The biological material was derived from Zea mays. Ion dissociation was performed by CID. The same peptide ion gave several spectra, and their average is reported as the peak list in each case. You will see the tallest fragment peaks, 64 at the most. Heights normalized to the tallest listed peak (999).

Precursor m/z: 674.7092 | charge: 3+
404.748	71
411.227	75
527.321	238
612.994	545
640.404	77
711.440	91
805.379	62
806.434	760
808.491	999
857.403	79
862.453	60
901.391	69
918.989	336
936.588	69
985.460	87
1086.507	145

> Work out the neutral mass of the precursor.
2021.106 Da, obtained as 3 × (m/z − 1.00728).

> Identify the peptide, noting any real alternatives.
GKPQPSFDQTKPALPALAR - confident, 99%

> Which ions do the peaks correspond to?
808.491 y8; 806.434 y15^2; 612.994 y17^3; 918.989 y17^2; 527.321 y5; 1086.507 b10; 711.440 y7; 985.460 b9; 857.403 b8; 640.404 y6; 411.227 b4; 404.748 y8^2; 936.588 y9